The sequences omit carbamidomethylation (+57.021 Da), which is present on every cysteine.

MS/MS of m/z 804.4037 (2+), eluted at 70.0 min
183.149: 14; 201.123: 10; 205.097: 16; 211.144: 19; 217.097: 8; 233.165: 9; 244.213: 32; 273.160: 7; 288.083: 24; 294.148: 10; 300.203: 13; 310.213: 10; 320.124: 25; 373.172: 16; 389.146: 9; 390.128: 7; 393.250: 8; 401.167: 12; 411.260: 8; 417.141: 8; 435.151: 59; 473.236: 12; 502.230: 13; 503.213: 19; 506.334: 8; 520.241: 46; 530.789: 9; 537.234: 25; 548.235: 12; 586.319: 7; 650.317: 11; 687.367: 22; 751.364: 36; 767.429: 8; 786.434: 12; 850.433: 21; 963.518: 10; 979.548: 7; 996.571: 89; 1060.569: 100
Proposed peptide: FGDDLPLVTINEM(ox)K
Estimated confidence: confident
Monoisotopic mass: 1606.7913 Da | Error: +1.0 ppm | Intensity explained: 79% | Bonds covered: 10 of 13 | Residues whose order the peaks leave open: F1-G2, N11-E12, M13-K14
Identified fragments: internal-LP-CO at 183.149, internal-VT at 201.123, b(2) at 205.097, internal-LP at 211.144, internal-GDD at 288.083, y(2) at 294.148, internal-PLV at 310.213, b(3) at 320.124, internal-GDDL at 401.167, internal-PLVT at 411.260, b(4)-H2O at 417.141, b(4) at 435.151, y(4)-CH4SO at 473.236, a(5) at 520.241, y(9)²⁺ at 530.789, y(4) at 537.234, b(5) at 548.235, y(5)-CH4SO at 586.319, y(5) at 650.317, y(6)-CH4SO at 687.367, y(6) at 751.364, y(7)-CH4SO at 786.434, y(7) at 850.433, y(8) at 963.518, y(9)-CH4SO at 996.571, y(9) at 1060.569

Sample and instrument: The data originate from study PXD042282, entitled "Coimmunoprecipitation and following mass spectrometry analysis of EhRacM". Sample: Entamoeba histolytica HM-1:IMSS. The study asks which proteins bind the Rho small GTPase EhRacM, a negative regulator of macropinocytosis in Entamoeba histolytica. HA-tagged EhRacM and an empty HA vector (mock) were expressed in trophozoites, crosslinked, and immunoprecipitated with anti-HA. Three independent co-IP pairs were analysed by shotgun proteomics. Recorded for this sample: strain: HM-1:IMSS; material: trophozoites; genotype: empty vector (pEhEx-HA mock); treatment: DSP crosslinking; medium: BIS medium; extract: anti-HA co-immunoprecipitation eluate. The protein sample was treated with trypsin for digestion. Instrument used: Orbitrap Fusion Lumos.